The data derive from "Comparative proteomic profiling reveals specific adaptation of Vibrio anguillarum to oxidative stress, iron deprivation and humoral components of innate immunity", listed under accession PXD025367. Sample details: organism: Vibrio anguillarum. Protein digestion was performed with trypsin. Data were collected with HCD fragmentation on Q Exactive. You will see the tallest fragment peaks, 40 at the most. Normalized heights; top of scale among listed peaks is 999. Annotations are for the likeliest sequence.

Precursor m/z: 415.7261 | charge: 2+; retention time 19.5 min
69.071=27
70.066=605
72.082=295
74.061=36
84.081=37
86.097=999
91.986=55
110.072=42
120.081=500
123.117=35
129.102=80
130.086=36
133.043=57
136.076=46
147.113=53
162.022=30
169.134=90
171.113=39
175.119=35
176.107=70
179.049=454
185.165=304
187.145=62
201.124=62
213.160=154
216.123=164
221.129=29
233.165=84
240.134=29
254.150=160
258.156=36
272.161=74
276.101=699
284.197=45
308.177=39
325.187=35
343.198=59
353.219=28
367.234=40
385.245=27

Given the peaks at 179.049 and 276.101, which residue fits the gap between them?
The spacing of 97.052 matches proline (P), whose residue mass is 97.053.

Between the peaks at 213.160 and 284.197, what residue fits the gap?
Delta = 71.037; match: alanine (A) (residue mass 71.037).

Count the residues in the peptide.
Peptide length = 8 residues.

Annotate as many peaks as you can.
P immonium = 70.066, V immonium = 72.082, T immonium = 74.061, L/I immonium = 86.097, C(cam) immonium = 133.043, int(VA) = 171.113, y(1) = 179.049, a(2) = 185.165, int(TV) = 201.124, b(2) = 213.160, int(VAT-H2O) = 254.150, int(VAT) = 272.161, y(2) = 276.101, b(3) = 284.197, int(ATVA) = 343.198, b(4)-H2O = 367.234, b(4) = 385.245

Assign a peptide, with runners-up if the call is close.
1. IVATVAPC(+57.02) (secure, 98%)

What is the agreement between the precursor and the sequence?
Expected m/z 415.7257; deviation +1.0 ppm.

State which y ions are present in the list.
y1 and y2.

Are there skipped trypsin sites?
Missed cleavages: none.

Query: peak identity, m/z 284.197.
The peak at m/z 284.197 belongs to b(3), i.e. the first 3 residues (IVA), charge 1+.